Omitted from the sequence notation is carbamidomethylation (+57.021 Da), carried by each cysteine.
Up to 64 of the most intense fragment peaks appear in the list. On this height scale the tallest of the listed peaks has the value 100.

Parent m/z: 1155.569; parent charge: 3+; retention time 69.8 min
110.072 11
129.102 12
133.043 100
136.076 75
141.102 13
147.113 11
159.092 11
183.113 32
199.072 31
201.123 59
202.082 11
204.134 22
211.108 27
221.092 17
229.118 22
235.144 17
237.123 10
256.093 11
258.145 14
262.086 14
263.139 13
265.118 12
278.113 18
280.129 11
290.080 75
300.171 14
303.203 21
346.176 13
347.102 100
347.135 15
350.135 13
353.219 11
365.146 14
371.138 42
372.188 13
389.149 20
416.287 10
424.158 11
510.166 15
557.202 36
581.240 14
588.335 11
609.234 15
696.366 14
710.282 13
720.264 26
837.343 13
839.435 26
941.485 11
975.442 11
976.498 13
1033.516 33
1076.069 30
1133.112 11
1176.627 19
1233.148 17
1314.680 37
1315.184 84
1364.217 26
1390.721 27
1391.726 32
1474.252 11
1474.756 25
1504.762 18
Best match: EVCEGYVYNSIGIVTYLNPFIGHHNGDIVGK
Match probability: 99%
Could also be: -
Modified residues: only the fixed ones
Cleavages seen: 18 of 30
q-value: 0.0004
Protein match: Aspartate ammonia-lyase (aspA, Q8XDS0)
Protein positions: 399-429
Protein's organism: Escherichia coli
Measured neutral mass: 3463.685 Da
Order not fixed by the main ion series: E1-V2, G5-Y6, N9-I11, G12-V14, T15-L17, P19-I21, H24-N25, G26-D27
Fragment matches:
immonium H	110.072
y(1)-H2O	129.102
immonium C(cam)	133.043
immonium Y	136.076
y(1)	147.113
a(2)	201.123
internal NS	202.082
y(2)	204.134
b(2)-H2O	211.108
internal GY	221.092
b(2)	229.118
internal YV-CO	235.144
internal TY-CO	237.123
internal SIG	258.145
internal CE-CO	262.086
internal YV	263.139
internal TY	265.118
internal YN	278.113
internal CE	290.080
y(3)	303.203
internal CEG	347.102
internal YNS-H2O	347.135
internal EGY	350.135
internal YNS	365.146
b(3)-H2O	371.138
internal NSIG	372.188
b(3)	389.149
y(4)	416.287
internal HNGD	424.158
internal CEGY	510.166
b(5)-H2O	557.202
y(6)	588.335
b(6)-H2O	720.264
b(7)	837.343
y(8)	839.435
y(17)(2+)	941.485
y(9)	976.498
y(10)	1033.516
y(20)(2+)	1076.069
y(23)(2+)	1233.148
y(24)(2+)	1314.680
y(24)(2+) 13C	1315.184
y(25)(2+)	1364.217
y(13)	1390.721
y(13) 13C	1391.726
y(27)(2+)	1474.252
y(27)(2+) 13C	1474.756
y(14)	1504.762

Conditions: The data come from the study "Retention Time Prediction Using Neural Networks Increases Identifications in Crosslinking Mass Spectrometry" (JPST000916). The sample originates from Escherichia coli. The proteins were cleaved with trypsin. Instrument = Q Exactive.